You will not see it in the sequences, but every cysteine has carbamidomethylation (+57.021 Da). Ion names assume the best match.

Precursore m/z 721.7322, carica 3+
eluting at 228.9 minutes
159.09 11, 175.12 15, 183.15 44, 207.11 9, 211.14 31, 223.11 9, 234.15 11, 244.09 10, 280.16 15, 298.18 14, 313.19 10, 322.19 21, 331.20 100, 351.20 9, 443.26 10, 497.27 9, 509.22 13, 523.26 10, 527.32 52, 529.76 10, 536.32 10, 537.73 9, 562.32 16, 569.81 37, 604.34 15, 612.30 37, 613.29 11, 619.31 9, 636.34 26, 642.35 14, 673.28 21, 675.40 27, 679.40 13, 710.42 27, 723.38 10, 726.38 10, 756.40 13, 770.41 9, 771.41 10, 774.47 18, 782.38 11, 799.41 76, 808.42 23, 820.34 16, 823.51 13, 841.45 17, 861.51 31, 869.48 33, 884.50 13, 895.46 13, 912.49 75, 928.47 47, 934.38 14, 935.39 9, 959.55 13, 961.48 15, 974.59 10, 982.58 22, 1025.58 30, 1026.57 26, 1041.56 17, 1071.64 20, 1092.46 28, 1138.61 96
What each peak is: 234.15 [y2 +SK], 331.20 [y3 +P], 527.32 [y5 +PV], 642.35 [y6 +D], 770.41 [y7 +Q], 841.45 [y8 +A], 928.47 [y9 +S], 1041.56 [y10 +L], 1138.61 [y11 +P], 569.81 [y11^2], 523.26 [b4], 636.34 [b5 +L], 799.41 [b6 +Y], 912.49 [b7 +L], 1025.58 [b8 +I], 313.19 [y3-H2O], 869.48 [y16-H2O^2], 782.38 [b6-NH3], 895.46 [b7-NH3], 771.41 [a6], 884.50 [a7], 183.15 [int IP-CO], 211.14 [int IP], 244.09 [int QD], 280.16 [int PLS-H2O], 298.18 [int PLS], 497.27 [int PLSAQ], 612.30 [int PLSAQD]
Putative peptide: (carb)-HVKDLYLIPLSAQDPVPSK
ID confidence: 99%
Elemental formula: C99H159N25O29 | Calculated mass: 2162.1736 Da | Error: +0.6 ppm | Intensity explained: 61% | Protein: Death-inducer obliterator 1 (DIDO1, Q9BTC0) | Protein positions: 1155-1173 | Protein's organism: Homo sapiens | Residues whose order the peaks leave open: H1-D4, P15-V16, S18-K19

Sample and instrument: This one is from Homo sapiens. Experimental condition: strain: LoVo. Proteins were cut into peptides with trypsin. These are HCD spectra.